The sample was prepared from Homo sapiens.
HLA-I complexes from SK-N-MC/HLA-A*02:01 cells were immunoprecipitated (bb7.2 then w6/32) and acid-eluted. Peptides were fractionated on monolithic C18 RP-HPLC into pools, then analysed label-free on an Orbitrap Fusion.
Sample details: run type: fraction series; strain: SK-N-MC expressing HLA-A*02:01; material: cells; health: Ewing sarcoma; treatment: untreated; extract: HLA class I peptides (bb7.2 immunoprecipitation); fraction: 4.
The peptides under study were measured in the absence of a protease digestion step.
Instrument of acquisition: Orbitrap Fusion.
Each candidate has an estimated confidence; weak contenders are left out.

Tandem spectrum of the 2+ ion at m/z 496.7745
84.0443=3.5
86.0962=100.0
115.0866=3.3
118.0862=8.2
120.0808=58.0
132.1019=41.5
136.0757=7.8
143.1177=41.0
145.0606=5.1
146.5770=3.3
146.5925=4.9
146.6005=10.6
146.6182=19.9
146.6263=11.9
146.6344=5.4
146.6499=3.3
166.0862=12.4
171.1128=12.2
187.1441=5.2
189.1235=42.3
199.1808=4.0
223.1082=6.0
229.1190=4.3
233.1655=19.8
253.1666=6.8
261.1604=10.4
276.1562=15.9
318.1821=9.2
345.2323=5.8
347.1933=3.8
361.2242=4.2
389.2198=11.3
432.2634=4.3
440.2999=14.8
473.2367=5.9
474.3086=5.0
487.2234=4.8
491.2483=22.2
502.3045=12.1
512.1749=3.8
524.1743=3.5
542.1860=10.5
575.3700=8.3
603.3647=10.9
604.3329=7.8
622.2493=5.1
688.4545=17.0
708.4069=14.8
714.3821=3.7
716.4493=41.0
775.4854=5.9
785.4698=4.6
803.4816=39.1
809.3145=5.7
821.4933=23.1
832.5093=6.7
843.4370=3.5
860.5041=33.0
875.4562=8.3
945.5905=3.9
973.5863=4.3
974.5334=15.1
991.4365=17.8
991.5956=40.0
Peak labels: y1 (132.1019), y2 (189.1235), y4 (347.1933), y6 (491.2483), y7 (604.3329), b2 (261.1604), b3 (318.1821), b4 (389.2198), b5 (502.3045), y6-H2O (473.2367), y9-H2O (714.3821), b10-H2O (843.4370), a2 (233.1655), a4 (361.2242), a5 (474.3086), Imm-L/I (86.0962), Imm-F (120.0808)
Shortlist:
- FLGAIGSGTGI (99%)
Mass error: +0.6 ppm
Matched intensity: 40%
Precursor neutral mass: 991.534 Da
Residues whose order the peaks leave open: F1-L2, G6-S7, G8-T9
Looks chimeric with: GLIRYISGI [z=2] - b2 (171.1128), y3 (276.1562), b4 (440.2999), b5 (603.3647), y6 (708.4069), b6 (716.4493), b7 (803.4816), y7 (821.4933), b8 (860.5041)